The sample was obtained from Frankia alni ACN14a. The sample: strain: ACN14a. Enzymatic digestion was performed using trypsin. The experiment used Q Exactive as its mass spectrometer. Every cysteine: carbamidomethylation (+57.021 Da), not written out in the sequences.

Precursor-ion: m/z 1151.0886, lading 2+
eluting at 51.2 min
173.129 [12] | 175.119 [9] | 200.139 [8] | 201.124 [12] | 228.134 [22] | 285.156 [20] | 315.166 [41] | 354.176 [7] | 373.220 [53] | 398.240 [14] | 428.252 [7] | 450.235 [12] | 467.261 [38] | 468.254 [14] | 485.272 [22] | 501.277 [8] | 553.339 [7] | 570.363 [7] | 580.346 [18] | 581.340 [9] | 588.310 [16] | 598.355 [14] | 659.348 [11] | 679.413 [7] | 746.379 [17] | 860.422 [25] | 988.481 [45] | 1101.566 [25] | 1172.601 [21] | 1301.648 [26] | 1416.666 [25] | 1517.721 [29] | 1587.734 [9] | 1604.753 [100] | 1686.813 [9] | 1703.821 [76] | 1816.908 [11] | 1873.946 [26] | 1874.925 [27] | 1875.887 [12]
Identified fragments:
175.119  y1
373.220  y3
501.277  y4
588.310  y5
659.348  y6
746.379  y7
860.422  y8
988.481  y9
1101.566  y10
1172.601  y11
1301.648  y12
1416.666  y13
1517.721  y14
1604.753  y15
1703.821  y16
1816.908  y17
201.124  b2
315.166  b3
428.252  b4
485.272  b5
598.355  b6
1587.734  y15-NH3
467.261  b5-H2O
580.346  b6-H2O
679.413  b7-H2O
173.129  a2
570.363  a6
200.139  int(IN-CO)
228.134  int(IN)
285.156  int(NLG)
398.240  int(INLG)
Call: SINLGIVSTDEAIQNSASQPTR
Estimated probability: 0.99
Chemical formula: C95H161N29O37
Matched intensity: 86%
Backbone bonds with an ion: 19 of 21
From protein: Uncharacterized protein (FRAAL4357, Q0RHM7)
Position in protein: 133-154
Species: Frankia alni